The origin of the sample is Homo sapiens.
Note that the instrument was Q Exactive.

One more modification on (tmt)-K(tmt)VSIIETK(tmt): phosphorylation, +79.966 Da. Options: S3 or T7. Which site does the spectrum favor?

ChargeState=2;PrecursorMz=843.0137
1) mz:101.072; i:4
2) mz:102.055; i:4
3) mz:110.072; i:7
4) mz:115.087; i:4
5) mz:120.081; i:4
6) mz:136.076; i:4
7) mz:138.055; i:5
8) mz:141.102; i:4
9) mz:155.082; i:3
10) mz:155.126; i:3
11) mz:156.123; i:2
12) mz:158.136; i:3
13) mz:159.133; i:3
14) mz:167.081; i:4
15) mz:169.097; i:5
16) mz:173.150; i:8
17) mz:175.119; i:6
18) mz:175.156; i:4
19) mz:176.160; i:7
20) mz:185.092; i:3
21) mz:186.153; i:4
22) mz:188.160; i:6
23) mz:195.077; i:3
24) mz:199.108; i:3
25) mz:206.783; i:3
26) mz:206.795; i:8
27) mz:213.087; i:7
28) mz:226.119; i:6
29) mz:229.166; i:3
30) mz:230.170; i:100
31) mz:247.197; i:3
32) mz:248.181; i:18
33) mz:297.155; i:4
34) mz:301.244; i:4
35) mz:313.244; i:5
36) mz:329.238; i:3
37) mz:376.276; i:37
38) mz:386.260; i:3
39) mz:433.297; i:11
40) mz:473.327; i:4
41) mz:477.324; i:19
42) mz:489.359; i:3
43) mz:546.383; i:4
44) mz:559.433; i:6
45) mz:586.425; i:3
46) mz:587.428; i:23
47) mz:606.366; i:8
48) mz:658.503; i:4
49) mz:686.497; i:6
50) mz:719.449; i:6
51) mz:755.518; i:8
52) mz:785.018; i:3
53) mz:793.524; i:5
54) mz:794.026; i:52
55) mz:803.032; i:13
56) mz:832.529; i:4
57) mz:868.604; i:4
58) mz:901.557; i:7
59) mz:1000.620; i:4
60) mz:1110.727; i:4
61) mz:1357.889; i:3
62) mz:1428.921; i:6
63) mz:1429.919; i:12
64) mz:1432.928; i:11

The modification resides on S3; written in full, (tmt)-K(tmt)VS(ph)IIETK(tmt). The modification must be on S3, not on T7, to fit y2 at 477.324, y3 at 606.366 and y4 at 719.449.

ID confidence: firm
Fragment matches:
102.06	E immonium
230.17	cleaved tag
376.28	y1
477.32	y2
559.43	a1
587.43	b1
606.37	y3
658.50	a2
686.50	b2
719.45	y4
755.52	b3-H3PO4
794.03	prec-H3PO4 2+
832.53	y5
868.60	b4-H3PO4
901.56	y6-H3PO4
1000.62	y7-H3PO4
1110.73	b6-H3PO4